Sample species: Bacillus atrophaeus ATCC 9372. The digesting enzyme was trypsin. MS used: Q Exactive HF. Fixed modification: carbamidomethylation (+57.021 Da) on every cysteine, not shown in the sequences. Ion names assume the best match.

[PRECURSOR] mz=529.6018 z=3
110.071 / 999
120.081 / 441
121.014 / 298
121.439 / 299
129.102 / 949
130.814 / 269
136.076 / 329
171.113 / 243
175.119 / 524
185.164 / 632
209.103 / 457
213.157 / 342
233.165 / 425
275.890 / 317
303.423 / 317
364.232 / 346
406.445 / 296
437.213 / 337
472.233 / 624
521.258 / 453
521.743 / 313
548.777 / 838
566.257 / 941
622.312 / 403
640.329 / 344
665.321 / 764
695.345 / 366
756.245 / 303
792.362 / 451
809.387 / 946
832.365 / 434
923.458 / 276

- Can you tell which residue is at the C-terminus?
  K, lysine.

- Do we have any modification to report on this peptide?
  None to report.

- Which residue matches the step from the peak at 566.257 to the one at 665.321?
  The step is 99.064; valine (V) has residue mass 99.068 and matches it.

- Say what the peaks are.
  110.071: immonium H
129.102: y1-H2O
136.076: immonium Y
209.103: b2
437.213: b4
566.257: b5
665.321: b6
695.345: y5
792.362: y6-NH3
809.387: y6

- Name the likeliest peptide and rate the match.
  HAVEEVLNNDRYK (prob. 0.99)

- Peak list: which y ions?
  y5 and y6.

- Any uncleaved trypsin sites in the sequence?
  1: after R11.